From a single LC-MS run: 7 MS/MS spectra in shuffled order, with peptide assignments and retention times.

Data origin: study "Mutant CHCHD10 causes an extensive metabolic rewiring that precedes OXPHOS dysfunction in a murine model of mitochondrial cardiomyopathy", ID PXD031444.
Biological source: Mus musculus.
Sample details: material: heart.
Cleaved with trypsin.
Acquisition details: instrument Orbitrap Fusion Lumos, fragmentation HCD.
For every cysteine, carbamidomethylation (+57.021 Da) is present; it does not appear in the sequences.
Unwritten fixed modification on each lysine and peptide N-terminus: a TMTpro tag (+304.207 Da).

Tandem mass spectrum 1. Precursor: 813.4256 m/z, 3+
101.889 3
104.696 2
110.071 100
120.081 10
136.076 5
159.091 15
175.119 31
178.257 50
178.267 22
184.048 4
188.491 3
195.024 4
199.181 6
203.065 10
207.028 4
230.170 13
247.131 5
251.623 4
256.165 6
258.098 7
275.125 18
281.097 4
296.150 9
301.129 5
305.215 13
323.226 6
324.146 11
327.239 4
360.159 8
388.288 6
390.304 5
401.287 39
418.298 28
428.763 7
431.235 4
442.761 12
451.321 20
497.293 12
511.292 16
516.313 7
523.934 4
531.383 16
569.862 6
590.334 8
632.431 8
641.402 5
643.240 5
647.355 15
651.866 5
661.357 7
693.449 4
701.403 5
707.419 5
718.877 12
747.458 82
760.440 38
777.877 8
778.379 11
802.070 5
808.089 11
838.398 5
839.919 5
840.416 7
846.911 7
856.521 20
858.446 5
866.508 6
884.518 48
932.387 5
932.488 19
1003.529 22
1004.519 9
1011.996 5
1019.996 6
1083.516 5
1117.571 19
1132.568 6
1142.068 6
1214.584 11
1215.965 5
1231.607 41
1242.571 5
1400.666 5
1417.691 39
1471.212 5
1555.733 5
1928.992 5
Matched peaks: 175.119: y1 +R | 401.287: y3 +LI | 516.313: y4 +D | 647.355: y5 +M | 760.440: y6 +L | 932.488: y8 +GD | 1003.529: y9 +A | 1117.571: y10 +N | 1231.607: y11 +N | 1417.691: y12 +W | 777.877: y13^2+ +H | 418.298: b1 +L | 531.383: b2 +I | 632.431: b3 +T | 747.458: b4 +D | 884.518: b5 +H | 442.761: b5^2+ | 511.292: b6^2+ +H | 661.357: b8^2+ +WN | 839.919: b12^2+ | 1132.568: b17^2+ | 858.446: y7-NH3 | 1214.584: y11-NH3 | 1400.666: y12-NH3 | 866.508: b5-H2O | 390.304: a1 | 856.521: a5 | 247.131: int(HH-CO) | 275.125: int(HH) | 296.150: int(HW-CO) | 301.129: int(WN) | 324.146: int(HW) | 360.159: int(DLM) | 110.071: Imm-H | 159.091: Imm-W | 305.215: whole tag | 778.379: y13^2+ M+1 | 840.416: b12^2+ M+1
Likeliest peptide: LITDHHWNNAGDLMDLIR
Reliability: very high, 99%
Also possible: none found
tR = 84.1 min

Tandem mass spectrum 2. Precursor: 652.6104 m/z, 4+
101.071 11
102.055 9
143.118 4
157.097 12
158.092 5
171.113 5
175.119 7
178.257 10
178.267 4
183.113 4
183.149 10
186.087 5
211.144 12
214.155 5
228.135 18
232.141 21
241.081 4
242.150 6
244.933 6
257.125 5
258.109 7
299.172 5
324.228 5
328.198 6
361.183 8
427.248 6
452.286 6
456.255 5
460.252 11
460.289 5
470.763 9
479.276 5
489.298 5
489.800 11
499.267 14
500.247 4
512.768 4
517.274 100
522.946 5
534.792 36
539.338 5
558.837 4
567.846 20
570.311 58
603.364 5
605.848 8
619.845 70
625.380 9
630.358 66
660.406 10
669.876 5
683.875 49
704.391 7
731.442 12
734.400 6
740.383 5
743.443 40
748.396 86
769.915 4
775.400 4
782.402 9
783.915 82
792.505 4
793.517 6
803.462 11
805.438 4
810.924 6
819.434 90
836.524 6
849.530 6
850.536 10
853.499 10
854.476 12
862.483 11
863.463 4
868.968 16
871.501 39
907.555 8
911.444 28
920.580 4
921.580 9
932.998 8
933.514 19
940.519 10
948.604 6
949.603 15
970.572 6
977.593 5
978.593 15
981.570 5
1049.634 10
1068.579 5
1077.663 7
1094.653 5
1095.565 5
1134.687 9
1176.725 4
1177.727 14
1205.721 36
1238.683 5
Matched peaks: 175.119: y1 +R | 232.141: y2 +G | 361.183: y3 +E | 460.252: y4 +V | 517.274: y5 +G | 630.358: y6 +L | 743.443: y7 +L | 871.501: y8 +Q | 970.572: y9 +V | 704.391: b4 | 803.462: b5 +V | 940.519: b6 +H | 470.763: b6^2+ | 1068.579: b7 +Q | 534.792: b7^2+ | 570.311: b8^2+ +A | 1238.683: b9 +V | 619.845: b9^2+ | 683.875: b10^2+ +Q | 748.396: b11^2+ +E | 783.915: b12^2+ +A | 819.434: b13^2+ +A | 868.968: b14^2+ +V | 932.998: b15^2+ +Q | 158.092: y1-NH3 | 499.267: y5-H2O | 500.247: y5-NH3 | 853.499: y8-H2O | 854.476: y8-NH3 | 427.248: y8-H2O^2+ | 775.400: b12-NH3^2+ | 810.924: b13-NH3^2+ | 143.118: int(AV-CO) | 157.097: int(VG) | 171.113: int(AV) | 214.155: int(QL-CO) | 228.135: int(VQ) | 242.150: int(QL) | 258.109: int(QE) | 299.172: int(QAV) | 101.071: Imm-Q | 102.055: Imm-E
Likeliest peptide: EVGNVHQAVQEAAVQLLGVEGR
Reliability: very high, 99%
Also possible: none found
tR = 87.9 min

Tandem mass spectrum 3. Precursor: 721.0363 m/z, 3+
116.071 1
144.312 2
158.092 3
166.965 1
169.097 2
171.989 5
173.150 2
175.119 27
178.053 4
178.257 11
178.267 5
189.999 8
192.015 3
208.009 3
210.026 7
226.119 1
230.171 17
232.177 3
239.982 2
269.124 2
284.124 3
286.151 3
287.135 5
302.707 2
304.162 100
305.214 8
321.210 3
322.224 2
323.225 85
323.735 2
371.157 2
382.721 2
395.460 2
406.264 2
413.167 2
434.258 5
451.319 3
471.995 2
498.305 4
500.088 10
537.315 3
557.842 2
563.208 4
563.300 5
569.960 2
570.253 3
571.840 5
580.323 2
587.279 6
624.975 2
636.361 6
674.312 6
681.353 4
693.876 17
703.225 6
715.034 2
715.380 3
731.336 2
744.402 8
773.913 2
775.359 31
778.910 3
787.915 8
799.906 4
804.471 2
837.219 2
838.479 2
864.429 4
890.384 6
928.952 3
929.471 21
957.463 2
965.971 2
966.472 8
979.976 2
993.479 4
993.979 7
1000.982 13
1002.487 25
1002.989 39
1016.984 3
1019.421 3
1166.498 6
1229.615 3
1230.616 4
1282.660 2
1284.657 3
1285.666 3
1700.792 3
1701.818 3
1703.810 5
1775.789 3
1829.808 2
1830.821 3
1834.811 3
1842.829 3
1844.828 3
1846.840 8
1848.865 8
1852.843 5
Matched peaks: 175.119: y1 +R | 304.162: y2 +E | 587.279: y5 +PAD | 674.312: y6 +S | 775.359: y7 +T | 890.384: y8 +D | 1019.421: y9 +E | 1166.498: y10 +F | 799.906: y11^2+ +K | 864.429: y12^2+ +E | 434.258: b1 +E | 563.300: b2 +E | 498.305: b3^2+ +K | 571.840: b4^2+ +F | 636.361: b5^2+ +E | 693.876: b6^2+ +D | 744.402: b7^2+ +T | 787.915: b8^2+ +S | 929.471: b11^2+ +PAD | 158.092: y1-NH3 | 286.151: y2-H2O | 287.135: y2-NH3 | 570.253: y5-NH3 | 778.910: b8-H2O^2+ | 406.264: a1 | 715.034: precursor-H2O^3+ | 169.097: int(PA) | 284.124: int(PAD) | 371.157: int(SPAD) | 413.167: int(PADE) | 305.214: whole tag
Likeliest peptide: EEKFEDTSPADER
Reliability: very high, 99%
Also possible: none found
tR = 30.5 min

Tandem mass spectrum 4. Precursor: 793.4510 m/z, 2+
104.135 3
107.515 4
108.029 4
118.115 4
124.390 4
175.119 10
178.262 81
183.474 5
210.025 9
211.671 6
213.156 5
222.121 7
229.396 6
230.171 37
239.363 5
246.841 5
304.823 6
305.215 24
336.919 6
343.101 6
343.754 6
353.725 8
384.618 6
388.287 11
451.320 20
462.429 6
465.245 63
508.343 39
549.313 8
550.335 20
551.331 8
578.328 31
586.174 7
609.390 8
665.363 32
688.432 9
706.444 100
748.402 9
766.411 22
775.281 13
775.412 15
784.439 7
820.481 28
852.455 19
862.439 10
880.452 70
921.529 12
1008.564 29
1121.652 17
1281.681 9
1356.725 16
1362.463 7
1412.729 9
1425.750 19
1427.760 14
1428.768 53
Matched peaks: 451.320: y1 +K | 508.343: y2 +G | 609.390: y3 +T | 706.444: y4 +P | 353.725: y4^2+ | 820.481: y5 +N | 921.529: y6 +T | 1008.564: y7 +S | 1121.652: y8 +I | 465.245: b1 +C | 578.328: b2 +I | 665.363: b3 +S | 766.411: b4 +T | 880.452: b5 +N | 688.432: y4-H2O | 748.402: b4-H2O | 862.439: b5-H2O | 550.335: a2 | 852.455: a5 | 784.439: precursor-H2O^2+ | 305.215: whole tag
Likeliest peptide: CISTNPTGK
Reliability: very high, 99%
Also possible: none found
tR = 31.5 min

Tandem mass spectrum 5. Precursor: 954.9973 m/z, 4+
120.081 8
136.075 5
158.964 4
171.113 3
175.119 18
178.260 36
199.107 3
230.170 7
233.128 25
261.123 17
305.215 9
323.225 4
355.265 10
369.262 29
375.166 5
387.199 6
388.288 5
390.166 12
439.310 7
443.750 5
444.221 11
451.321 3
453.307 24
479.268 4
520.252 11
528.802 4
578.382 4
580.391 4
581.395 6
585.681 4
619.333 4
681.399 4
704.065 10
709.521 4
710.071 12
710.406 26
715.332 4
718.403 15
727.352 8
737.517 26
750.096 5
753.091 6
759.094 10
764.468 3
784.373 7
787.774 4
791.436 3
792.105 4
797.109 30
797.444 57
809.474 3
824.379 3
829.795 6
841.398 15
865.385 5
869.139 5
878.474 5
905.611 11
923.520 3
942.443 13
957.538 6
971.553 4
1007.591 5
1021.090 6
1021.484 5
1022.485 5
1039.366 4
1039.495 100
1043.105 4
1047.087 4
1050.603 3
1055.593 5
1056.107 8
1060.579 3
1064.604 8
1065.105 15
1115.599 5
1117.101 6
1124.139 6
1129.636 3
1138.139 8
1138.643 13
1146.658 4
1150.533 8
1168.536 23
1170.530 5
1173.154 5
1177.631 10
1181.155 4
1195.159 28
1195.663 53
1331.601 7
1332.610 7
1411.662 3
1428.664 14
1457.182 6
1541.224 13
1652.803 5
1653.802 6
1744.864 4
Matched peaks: 175.119: y1 +R | 387.199: y3 +PD | 444.221: y4 +G | 727.352: y6 +PW | 784.373: y7 +G | 841.398: y8 +G | 942.443: y9 +T | 1039.495: y10 +P | 520.252: y10^2+ | 1168.536: y11 +E | 1331.601: y12 +Y | 1428.664: y13 +P | 737.517: b1 +K | 369.262: b1^2+ | 905.611: b3 +PA | 453.307: b3^2+ | 764.468: b9^2+ | 971.553: b13^2+ | 1021.090: b14^2+ +V | 1064.604: b15^2+ +S | 710.071: b15^3+ | 1138.139: b16^2+ +F | 759.094: b16^3+ | 1195.159: b17^2+ +N | 797.109: b17^3+ | 1021.484: y10-H2O | 1150.533: y11-H2O | 1055.593: b15-H2O^2+ | 709.521: a1 | 171.113: int(PT-CO) | 199.107: int(PT) | 233.128: int(PY-CO) | 261.123: int(PY) | 375.166: int(NPY) | 390.166: int(PYE) | 120.081: Imm-F | 136.075: Imm-Y | 305.215: whole tag | 710.406: b15^3+ M+1 | 797.444: b17^3+ M+1 | 1022.485: y10-H2O M+1 | 1065.105: b15^2+ M+1 | 1138.643: b16^2+ M+1 | 1195.663: b17^2+ M+1 | 1332.610: y12 M+1
Likeliest peptide: KPAPPQGSRPESTVSFNPYEPTGGPWGPDR
Reliability: very high, 99%
Also possible: none found
tR = 57.7 min

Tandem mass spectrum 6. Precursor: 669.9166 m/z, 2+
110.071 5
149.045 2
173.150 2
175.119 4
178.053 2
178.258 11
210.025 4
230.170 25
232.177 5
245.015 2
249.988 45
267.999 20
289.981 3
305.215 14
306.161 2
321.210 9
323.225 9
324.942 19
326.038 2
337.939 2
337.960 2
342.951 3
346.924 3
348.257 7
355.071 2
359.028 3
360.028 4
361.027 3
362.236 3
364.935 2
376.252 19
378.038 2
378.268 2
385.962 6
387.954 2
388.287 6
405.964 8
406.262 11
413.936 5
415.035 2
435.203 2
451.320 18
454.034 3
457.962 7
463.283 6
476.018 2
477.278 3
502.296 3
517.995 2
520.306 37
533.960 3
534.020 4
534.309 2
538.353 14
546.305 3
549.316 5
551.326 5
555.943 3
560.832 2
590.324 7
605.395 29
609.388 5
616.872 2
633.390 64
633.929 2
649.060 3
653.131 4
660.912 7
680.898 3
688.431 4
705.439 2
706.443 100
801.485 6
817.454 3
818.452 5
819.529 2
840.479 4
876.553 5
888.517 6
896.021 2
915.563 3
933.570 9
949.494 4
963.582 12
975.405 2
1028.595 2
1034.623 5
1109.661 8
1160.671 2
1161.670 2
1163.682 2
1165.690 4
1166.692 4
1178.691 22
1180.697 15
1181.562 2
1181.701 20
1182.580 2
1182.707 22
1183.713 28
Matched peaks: 451.320: y1 +K | 538.353: y2 +S | 609.388: y3 +A | 706.443: y4 +P | 819.529: y5 +I | 876.553: y6 +G | 963.582: y7 +S | 376.252: b1 +A | 463.283: b2 +S | 520.306: b3 +G | 633.390: b4 +I | 801.485: b6 +PA | 888.517: b7 +S | 688.431: y4-H2O | 502.296: b3-H2O | 348.257: a1 | 605.395: a4 | 660.912: precursor-H2O^2+ | 305.215: whole tag
Likeliest peptide: ASGIPASK
Reliability: very high, 99%
Also possible: none found
tR = 29.6 min

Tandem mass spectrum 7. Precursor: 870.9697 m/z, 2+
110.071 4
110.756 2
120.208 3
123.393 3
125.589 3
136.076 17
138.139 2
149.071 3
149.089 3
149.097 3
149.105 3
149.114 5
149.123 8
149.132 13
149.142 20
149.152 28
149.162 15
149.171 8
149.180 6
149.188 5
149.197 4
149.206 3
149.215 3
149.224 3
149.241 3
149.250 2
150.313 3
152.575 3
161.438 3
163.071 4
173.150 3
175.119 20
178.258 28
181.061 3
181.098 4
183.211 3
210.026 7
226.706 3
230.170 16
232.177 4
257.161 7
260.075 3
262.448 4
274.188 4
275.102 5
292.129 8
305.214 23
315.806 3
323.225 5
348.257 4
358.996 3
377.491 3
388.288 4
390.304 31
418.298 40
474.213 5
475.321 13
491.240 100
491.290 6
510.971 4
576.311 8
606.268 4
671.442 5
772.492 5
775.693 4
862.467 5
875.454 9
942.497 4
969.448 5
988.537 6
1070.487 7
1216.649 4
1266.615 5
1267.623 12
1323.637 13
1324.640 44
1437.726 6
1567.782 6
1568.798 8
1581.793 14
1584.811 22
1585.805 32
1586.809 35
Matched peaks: 175.119: y1 +R | 274.188: y2 +V | 491.240: y4 +GC | 606.268: y5 +D | 969.448: y8 +YSL | 1070.487: y9 +T | 1266.615: y11 +PV | 1323.637: y12 +G | 418.298: b1 +I | 475.321: b2 +G | 671.442: b4 +PV | 772.492: b5 +T | 257.161: y2-NH3 | 474.213: y4-NH3 | 390.304: a1 | 136.076: Imm-Y | 305.214: whole tag
Likeliest peptide: IGPVTYSLDGCVR
Reliability: very high, 99%
Also possible: none found
tR = 63.4 min